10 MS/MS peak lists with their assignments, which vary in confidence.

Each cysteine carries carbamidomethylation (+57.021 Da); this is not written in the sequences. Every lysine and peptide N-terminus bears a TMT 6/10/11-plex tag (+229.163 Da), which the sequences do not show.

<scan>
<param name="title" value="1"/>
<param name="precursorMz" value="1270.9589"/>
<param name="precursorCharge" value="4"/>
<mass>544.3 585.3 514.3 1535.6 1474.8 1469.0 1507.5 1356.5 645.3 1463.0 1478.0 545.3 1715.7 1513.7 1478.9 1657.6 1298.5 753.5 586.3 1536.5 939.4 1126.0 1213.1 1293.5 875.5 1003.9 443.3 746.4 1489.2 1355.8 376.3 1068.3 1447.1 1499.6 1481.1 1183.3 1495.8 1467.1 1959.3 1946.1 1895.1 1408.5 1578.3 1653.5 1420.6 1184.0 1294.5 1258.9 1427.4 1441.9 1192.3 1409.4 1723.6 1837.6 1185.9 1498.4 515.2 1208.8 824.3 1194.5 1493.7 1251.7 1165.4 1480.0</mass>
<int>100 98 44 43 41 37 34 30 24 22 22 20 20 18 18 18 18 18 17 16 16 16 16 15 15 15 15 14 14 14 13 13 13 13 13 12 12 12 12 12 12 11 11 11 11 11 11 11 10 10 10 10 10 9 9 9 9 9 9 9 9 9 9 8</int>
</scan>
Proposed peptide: AAAAAPAS(ph)EDEDDEDDEDDEDDDDDEEDDS(ph)EEEAM(ox)ETTPAK
Probability correct: 98%
Precursor mass error: -0.1 ppm
Matched intensity: 63%
Cleavages seen: 23 of 40
Measured neutral mass: 5079.806 Da
Peak labels: 376.3 y(1)+, 443.3 b(3)+, 514.3 b(4)+, 515.2 b(4)+ isotope, 544.3 y(3)+, 545.3 y(3)+ isotope, 585.3 b(5)+, 586.3 b(5)+ isotope, 645.3 y(4)+, 746.4 y(5)+, 753.5 b(7)+, 824.3 y(12)++, 875.5 y(6)+, 939.4 y(14)++, 1003.9 y(15)++, 1068.3 y(16)++, 1126.0 y(17)++, 1185.9 b(20)++, 1194.5 b(21)-H3PO4++, 1293.5 b(11)+, 1294.5 b(11)+ isotope, 1298.5 y(20)++, 1355.8 y(21)++, 1408.5 b(12)+, 1409.4 b(12)+ isotope, 1420.6 y(22)++, 1469.0 y(23)-H2O++, 1478.0 y(23)++, 1489.2 b(26)-H3PO4++, 1535.6 y(24)++, 1657.6 y(26)++, 1895.1 y(30)++, 1946.1 b(33)-H3PO4++, 1959.3 y(31)++

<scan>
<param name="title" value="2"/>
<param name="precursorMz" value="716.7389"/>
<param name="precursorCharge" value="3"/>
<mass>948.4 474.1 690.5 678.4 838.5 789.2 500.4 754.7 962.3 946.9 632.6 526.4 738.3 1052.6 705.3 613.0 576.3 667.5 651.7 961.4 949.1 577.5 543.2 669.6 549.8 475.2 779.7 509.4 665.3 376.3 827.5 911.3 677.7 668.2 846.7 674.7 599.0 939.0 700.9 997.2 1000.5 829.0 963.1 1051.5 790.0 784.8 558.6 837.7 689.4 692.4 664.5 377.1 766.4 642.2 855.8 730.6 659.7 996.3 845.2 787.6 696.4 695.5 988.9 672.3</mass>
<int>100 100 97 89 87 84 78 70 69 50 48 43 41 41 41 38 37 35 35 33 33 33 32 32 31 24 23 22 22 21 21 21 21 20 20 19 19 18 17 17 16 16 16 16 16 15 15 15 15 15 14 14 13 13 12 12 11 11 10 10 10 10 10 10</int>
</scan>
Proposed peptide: EDS(ph)VKPGAHLTVK
Probability correct: 99%
Precursor mass error: -0.5 ppm
Matched intensity: 28%
Cleavages seen: 7 of 12
Measured neutral mass: 2147.195 Da
Peak labels: 376.3 y(1)+, 474.1 b(2)+, 500.4 b(5)-H3PO4++, 526.4 y(8)++, 543.2 b(3)-H3PO4+, 576.3 y(3)+, 613.0 b(8)-H3PO4++, 689.4 y(4)+, 705.3 y(9)++, 730.6 b(9)++, 738.3 b(10)-H3PO4++, 754.7 y(10)++, 846.7 y(12)-H3PO4++, 1051.5 y(8)+

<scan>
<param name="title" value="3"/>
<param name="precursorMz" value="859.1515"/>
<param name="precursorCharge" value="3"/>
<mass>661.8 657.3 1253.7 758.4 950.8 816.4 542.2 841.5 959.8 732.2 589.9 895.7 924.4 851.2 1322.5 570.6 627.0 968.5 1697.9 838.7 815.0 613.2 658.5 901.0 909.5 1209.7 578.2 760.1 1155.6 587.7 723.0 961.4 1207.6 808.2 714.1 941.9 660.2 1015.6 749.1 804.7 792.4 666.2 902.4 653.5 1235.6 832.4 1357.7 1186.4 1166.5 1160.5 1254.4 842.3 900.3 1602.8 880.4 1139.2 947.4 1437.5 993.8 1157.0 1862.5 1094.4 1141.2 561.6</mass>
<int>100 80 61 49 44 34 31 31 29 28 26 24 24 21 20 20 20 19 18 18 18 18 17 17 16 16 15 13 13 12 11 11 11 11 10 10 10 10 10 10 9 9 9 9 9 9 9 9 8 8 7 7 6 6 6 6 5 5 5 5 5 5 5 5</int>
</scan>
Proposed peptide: unassigned
Measured neutral mass: 2574.433 Da

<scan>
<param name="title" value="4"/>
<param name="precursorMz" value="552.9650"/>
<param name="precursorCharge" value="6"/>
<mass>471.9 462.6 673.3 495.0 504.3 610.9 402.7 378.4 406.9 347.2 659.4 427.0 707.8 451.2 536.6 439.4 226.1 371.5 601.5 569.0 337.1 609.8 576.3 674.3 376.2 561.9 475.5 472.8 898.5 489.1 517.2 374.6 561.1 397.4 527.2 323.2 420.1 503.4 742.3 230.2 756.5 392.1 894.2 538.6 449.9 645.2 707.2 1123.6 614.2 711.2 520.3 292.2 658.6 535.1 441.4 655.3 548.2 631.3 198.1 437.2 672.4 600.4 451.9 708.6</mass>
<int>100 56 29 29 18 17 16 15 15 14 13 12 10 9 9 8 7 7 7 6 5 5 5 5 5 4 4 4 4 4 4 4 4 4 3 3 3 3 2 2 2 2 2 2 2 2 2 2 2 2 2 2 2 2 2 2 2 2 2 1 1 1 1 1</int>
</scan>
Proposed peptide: VISHDRDS(ph)PPPPPPPPPPPQPQPSLK
Probability correct: 90%
Other contenders: VIS(ph)HDRDSPPPPPPPPPPPQPQPSLK - 5%
Precursor mass error: -0.3 ppm
Matched intensity: 36%
Cleavages seen: 5 of 25
Measured neutral mass: 3311.746 Da
Peak labels for the first candidate: 337.1 y(4)++, 376.2 y(1)+, 471.9 b(11)-H3PO4+++ or b(10)+++, 489.1 y(2)+, 536.6 parent-H3PO4^6, 561.1 b(8)-H3PO4++, 576.3 y(3)+, 609.8 b(9)-H3PO4++, 673.3 y(4)+, 674.3 y(4)+ isotope, 707.8 y(11)++ or b(10)++, 898.5 y(6)+

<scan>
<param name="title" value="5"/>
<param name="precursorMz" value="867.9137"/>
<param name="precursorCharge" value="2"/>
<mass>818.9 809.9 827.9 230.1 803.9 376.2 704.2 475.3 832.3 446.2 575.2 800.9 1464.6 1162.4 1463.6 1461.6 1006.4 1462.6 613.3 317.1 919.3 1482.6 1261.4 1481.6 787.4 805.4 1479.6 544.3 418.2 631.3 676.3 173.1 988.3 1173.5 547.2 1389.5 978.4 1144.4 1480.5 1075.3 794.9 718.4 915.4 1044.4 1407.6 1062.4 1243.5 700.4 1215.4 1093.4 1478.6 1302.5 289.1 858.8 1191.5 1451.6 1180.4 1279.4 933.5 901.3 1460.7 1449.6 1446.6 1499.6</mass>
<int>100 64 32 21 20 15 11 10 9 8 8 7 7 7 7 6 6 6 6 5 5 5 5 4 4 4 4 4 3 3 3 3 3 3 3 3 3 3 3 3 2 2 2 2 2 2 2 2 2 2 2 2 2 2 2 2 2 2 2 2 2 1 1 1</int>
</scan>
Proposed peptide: SEEEQSSSS(ph)VK
Probability correct: 85%
Other contenders: SEEEQSSS(ph)SVK - 10%
Precursor mass error: +0.1 ppm
Matched intensity: 50%
Cleavages seen: 10 of 10
Measured neutral mass: 1733.813 Da
Peak labels for the first candidate: 289.1 a(1)+, 317.1 b(1)+, 376.2 y(1)+, 418.2 a(2)+, 446.2 b(2)+, 475.3 y(2)+, 544.3 y(3)-H3PO4+, 547.2 a(3)+, 575.2 b(3)+, 631.3 y(4)-H3PO4+, 676.3 a(4)+, 704.2 b(4)+, 718.4 y(5)-H3PO4+, 805.4 y(6)-H3PO4+, 818.9 parent-H3PO4++, 832.3 b(5)+, 901.3 b(6)-H2O+, 919.3 b(6)+, 933.5 y(7)-H3PO4+, 978.4 a(7)+, 988.3 b(7)-H2O+, 1006.4 b(7)+, 1062.4 y(8)-H3PO4+, 1075.3 b(8)-H2O+, 1093.4 b(8)+, 1162.4 b(9)-H3PO4+, 1191.5 y(9)-H3PO4+, 1243.5 b(9)-NH3+, 1261.4 b(10)-H3PO4+

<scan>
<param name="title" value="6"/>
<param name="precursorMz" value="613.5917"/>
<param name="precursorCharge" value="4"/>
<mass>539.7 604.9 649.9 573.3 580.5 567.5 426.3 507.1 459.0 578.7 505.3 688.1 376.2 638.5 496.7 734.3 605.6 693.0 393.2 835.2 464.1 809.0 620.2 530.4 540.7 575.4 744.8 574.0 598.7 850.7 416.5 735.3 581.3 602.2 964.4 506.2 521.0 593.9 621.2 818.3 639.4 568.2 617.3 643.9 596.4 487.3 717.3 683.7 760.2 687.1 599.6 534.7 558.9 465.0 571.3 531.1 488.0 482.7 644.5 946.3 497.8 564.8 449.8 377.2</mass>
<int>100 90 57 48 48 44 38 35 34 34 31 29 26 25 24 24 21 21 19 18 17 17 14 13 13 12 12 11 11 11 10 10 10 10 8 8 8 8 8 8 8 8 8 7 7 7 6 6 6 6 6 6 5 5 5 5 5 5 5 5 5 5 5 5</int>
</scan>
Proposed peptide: KASLS(ph)LHVLETNDEK
Probability correct: 85%
Other contenders: KAS(ph)LSLHVLETNDEK - 15%
Precursor mass error: -0.5 ppm
Matched intensity: 49%
Cleavages seen: 8 of 14
Measured neutral mass: 2450.338 Da
Peak labels for the first candidate: 376.2 y(1)+, 377.2 y(1)+ isotope, 426.3 b(8)-H3PO4+++ or b(7)+++, 459.0 b(8)+++, 482.7 y(6)++, 487.3 y(2)-H2O+, 505.3 y(2)+, 506.2 y(2)+ isotope, 507.1 b(10)-H3PO4+++, 521.0 b(6)-H3PO4++, 539.7 y(7)++ or b(10)+++, 573.3 b(11)+++, 620.2 y(3)+, 638.5 b(7)++, 649.9 b(13)+++, 688.1 b(8)++, 734.3 y(4)+, 735.3 y(4)+ isotope, 760.2 b(10)-H3PO4++, 809.0 b(10)++, 835.2 y(5)+, 964.4 y(6)+

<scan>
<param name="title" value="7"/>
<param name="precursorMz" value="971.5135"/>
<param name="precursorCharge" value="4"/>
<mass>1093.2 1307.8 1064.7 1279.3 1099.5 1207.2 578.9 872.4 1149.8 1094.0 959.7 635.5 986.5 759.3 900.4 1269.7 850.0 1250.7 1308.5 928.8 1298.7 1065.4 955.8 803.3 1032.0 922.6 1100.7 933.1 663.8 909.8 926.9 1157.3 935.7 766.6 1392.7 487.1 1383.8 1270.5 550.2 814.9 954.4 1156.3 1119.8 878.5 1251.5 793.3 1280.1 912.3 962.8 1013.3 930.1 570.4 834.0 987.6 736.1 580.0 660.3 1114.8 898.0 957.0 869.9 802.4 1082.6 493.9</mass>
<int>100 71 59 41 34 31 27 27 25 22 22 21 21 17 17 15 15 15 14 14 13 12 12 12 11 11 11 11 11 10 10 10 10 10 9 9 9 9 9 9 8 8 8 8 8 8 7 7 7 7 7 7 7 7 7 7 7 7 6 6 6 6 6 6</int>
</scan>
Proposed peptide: TITDVINIGIGGSDLGPLM(ox)VTEALKPYSS(ph)GGPR
Probability correct: 45%
Other contenders: TITDVINIGIGGSDLGPLM(ox)VTEALKPYS(ph)SGGPR - 40%; TITDVINIGIGGSDLGPLM(ox)VTEALKPY(ph)SSGGPR - 10%
Measured neutral mass: 3882.025 Da
Peak labels for the first candidate: 660.3 b(4)+, 759.3 b(5)+, 802.4 y(8)-H3PO4+, 803.3 y(7)+, 872.4 b(6)+, 878.5 b(16)++, 900.4 y(8)+, 926.9 b(17)++, 928.8 y(25)+++, 959.7 y(15)++, 986.5 b(7)+, 987.6 b(7)+ isotope, 1064.7 y(17)++, 1082.6 b(8)-NH3+, 1093.2 y(18)++, 1099.5 b(8)+, 1100.7 b(8)+ isotope, 1149.8 y(19)++, 1157.3 b(21)++, 1207.2 y(20)++, 1250.7 y(21)++, 1269.7 b(10)+, 1279.3 y(22)++, 1298.7 a(11)+ or y(23)-H2O++, 1307.8 y(23)++, 1383.8 b(12)+, 1392.7 y(25)++

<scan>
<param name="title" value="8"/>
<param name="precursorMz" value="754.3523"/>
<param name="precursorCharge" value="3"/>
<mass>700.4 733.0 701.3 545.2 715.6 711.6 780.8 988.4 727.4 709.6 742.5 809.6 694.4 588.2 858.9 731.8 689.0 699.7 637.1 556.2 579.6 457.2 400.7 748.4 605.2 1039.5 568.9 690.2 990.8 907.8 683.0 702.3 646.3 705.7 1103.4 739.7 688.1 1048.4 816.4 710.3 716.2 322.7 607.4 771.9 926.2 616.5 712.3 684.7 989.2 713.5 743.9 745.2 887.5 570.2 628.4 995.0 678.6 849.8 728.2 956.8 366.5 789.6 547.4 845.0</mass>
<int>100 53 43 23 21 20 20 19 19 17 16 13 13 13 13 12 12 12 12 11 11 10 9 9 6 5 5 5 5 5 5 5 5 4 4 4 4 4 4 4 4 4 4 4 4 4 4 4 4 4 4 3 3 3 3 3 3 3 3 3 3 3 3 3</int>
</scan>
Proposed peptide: GS(ph)NRSSLM(ox)DTADGVPVSSR
Probability correct: 60%
Other contenders: GSNRS(ph)SLM(ox)DTADGVPVSSR - 35%; GSNRSS(ph)LM(ox)DTADGVPVSSR - 5%
Measured neutral mass: 2260.035 Da
Peak labels for the first candidate: 400.7 b(6)-H3PO4++, 457.2 b(7)-H3PO4++, 545.2 y(5)+, 579.6 b(8)++, 588.2 b(9)-H3PO4++, 637.1 b(9)++, 731.8 b(12)-H3PO4++, 748.4 parent-H2O+++, 780.8 b(12)++, 809.6 b(13)++ or b(14)-H3PO4++, 816.4 y(8)+, 858.9 b(14)++ or b(15)-H3PO4++, 887.5 y(9)+, 956.8 b(16)++, 988.4 y(10)+, 989.2 y(10)+ isotope, 995.0 b(18)-H3PO4++, 1103.4 y(11)+

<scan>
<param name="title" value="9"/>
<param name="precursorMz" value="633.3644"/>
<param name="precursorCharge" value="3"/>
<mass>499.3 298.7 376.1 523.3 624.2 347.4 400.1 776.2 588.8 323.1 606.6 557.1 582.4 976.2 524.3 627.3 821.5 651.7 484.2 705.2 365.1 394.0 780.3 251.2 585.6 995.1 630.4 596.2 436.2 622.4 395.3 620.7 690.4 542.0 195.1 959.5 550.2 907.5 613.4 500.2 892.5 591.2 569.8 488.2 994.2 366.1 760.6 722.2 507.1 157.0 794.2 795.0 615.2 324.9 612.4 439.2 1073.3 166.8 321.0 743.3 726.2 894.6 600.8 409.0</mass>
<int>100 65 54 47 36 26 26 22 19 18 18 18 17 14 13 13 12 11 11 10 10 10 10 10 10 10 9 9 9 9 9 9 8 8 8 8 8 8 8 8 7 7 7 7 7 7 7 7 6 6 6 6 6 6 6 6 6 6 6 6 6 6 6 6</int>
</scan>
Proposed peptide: AVVPPISLS(ph)TTFK
Probability correct: 55%
Other contenders: AVVPPIS(ph)LSTTFK - 20%; AVVPPISLST(ph)TFK - 20%; AVVPPISLSTT(ph)FK - 5%
Measured neutral mass: 1897.071 Da
Peak labels for the first candidate: 347.4 b(5)++, 376.1 y(1)+, 400.1 b(2)+, 499.3 b(3)+, 500.2 b(3)+ isotope, 523.3 y(2)+, 524.3 y(2)+ isotope, 588.8 b(10)-H3PO4++, 596.2 b(4)+, 624.2 y(3)+, 627.3 parent-H2O+++, 651.7 y(9)++ or y(10)-H3PO4++, 794.2 y(5)-H3PO4+, 892.5 y(5)+, 907.5 y(6)-H3PO4+

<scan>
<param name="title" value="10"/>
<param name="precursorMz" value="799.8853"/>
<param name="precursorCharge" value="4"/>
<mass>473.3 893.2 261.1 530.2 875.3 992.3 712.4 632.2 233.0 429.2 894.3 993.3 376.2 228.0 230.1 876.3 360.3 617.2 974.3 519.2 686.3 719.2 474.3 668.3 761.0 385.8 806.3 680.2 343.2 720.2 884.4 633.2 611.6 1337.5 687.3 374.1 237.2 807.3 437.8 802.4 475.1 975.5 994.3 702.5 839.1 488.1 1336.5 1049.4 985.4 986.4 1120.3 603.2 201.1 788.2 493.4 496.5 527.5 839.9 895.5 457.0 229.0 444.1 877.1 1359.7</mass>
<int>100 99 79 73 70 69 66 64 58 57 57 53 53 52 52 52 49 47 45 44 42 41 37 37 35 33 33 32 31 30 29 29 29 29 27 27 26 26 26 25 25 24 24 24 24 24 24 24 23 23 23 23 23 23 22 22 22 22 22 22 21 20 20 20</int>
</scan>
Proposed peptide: CELSSSVQTDINLPYLTM(ox)DS(ph)SGPK
Probability correct: 70%
Other contenders: CELSSSVQTDINLPYLTM(ox)DSS(ph)GPK - 20%; CELSSSVQTDINLPYLT(ph)M(ox)DSSGPK - 5%
Measured neutral mass: 3195.512 Da
Peak labels for the first candidate: 237.2 y(2)++, 376.2 y(1)+, 473.3 y(2)+, 474.3 y(2)+ isotope, 519.2 b(2)+, 530.2 y(3)+, 617.2 y(4)+, 632.2 b(3)+, 633.2 b(3)+ isotope, 686.3 y(5)-H3PO4+, 719.2 b(4)+, 761.0 y(11)++, 788.2 b(5)-H2O+, 806.3 b(5)+, 839.1 b(13)++, 875.3 b(6)-H2O+, 893.2 b(6)+, 894.3 b(6)+ isotope, 974.3 b(7)-H2O+, 975.5 b(7)-H2O+ isotope, 992.3 b(7)+, 993.3 b(7)+ isotope, 1049.4 y(8)-H3PO4+, 1120.3 b(8)+, 1336.5 b(10)+

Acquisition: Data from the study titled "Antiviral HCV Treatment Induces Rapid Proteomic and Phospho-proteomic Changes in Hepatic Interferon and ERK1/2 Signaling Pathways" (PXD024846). Sample origin: Homo sapiens. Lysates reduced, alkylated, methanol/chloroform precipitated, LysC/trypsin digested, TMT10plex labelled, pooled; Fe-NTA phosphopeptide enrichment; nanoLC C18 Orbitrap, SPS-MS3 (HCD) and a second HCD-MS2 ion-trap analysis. What were the spectra measured on? Orbitrap Fusion. The fragment scans are low resolution (about ±0.5 m/z).